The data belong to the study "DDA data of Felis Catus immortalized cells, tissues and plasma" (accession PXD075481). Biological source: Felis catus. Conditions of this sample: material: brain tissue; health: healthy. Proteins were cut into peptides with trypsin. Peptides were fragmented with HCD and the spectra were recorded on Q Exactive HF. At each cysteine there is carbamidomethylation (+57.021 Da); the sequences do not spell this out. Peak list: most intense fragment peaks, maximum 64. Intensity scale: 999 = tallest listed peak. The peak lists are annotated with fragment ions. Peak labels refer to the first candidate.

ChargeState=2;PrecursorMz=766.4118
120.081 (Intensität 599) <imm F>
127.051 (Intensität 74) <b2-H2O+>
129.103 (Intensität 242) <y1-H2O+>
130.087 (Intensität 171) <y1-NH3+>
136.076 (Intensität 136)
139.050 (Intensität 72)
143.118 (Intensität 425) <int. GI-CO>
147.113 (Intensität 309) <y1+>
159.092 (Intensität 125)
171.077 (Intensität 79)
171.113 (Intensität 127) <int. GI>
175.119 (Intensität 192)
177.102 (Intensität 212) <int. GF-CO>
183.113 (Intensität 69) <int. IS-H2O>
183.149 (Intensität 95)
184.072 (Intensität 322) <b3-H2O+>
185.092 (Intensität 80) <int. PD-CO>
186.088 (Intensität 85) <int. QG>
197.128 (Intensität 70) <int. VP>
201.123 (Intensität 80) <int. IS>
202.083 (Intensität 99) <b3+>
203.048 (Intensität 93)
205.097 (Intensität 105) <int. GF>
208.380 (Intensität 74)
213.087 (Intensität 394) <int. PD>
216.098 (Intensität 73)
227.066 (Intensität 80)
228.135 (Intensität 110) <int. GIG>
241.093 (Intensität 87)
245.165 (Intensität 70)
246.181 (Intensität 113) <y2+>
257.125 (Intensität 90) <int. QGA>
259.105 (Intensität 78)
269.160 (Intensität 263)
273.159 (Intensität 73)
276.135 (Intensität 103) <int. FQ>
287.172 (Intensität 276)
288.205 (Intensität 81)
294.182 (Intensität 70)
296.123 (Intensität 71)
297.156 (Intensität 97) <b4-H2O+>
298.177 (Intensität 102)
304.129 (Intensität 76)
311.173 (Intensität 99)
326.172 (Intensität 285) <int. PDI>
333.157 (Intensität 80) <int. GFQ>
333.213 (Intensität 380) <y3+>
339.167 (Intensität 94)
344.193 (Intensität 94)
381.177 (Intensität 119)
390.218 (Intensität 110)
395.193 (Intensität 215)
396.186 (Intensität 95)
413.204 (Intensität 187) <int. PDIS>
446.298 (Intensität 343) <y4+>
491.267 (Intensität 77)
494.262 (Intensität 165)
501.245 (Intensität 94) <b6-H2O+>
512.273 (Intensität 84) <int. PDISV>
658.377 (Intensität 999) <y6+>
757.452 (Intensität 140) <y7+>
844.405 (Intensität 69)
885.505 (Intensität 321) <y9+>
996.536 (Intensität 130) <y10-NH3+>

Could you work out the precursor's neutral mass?
The expression (m/z − 1.00728) × 2 evaluates to 1530.809 Da.

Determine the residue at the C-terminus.
The residue is lysine (K).

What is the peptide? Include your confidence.
GSGIGFQGAVPDISVK, probability 99%

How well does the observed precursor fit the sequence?
Compared with the calculated m/z (766.4094), the error amounts to +3.2 ppm.

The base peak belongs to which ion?
Identity of m/z 658.377: y6+ - the last 6 residues (PDISVK), charge 1+.

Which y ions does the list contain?
y1, y2, y3, y4, y6, y7 and y9.